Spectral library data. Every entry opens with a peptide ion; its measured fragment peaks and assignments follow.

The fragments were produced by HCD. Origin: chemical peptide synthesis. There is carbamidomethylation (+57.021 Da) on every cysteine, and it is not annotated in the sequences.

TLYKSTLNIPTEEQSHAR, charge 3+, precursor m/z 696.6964
110.071 9 H immonium
129.102 30
136.075 9 Y immonium
175.119 14 y1
187.144 31 a2
199.180 13
215.139 15 b2
219.112 12
227.175 14
245.076 10
292.165 8 internal YK
298.212 13
302.098 17
332.197 30
385.209 12
403.236 10
447.737 13
470.242 9 y4
527.749 36 y9^2
598.305 13 y5
629.324 32
664.363 8
707.379 12
719.371 8
719.872 14
727.346 16 y6
751.875 8
797.424 8
804.430 17
804.931 21
820.457 8
836.426 9
836.927 12
856.390 20 y7
894.468 67
921.504 20 b8
957.437 25 y8
1036.488 13 y9-18
1037.470 9 y9-17
1054.493 100 y9
Reliability: secure

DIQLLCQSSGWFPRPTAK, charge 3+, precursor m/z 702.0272
110.071 6
120.081 16 F immonium
129.102 19 y1-18
130.086 7 y1-17
131.118 6
133.043 17 C(cam) immonium
136.076 9
147.113 8 y1
159.091 15 W immonium
175.119 6
178.064 15
181.061 6
183.113 7
197.128 10
199.180 8
201.123 100 a2
214.155 13 internal IQ-28
229.118 26 b2
242.150 9 internal IQ
246.148 7
272.070 6
274.122 10 internal LC
289.096 17 internal CQ
355.234 6 internal IQL
357.177 44 b3
376.126 8 internal CQS
416.251 11 y4
470.259 11 b4
541.308 7
652.381 7 y6-17
669.403 55 y6
672.841 5 y12-17^2
761.368 5 y13^2
816.472 30 y7
1002.552 10 y8
1059.572 19 y9
1105.550 6
1146.604 19 y10
1233.635 30 y11
1361.703 8 y12
Reliability: secure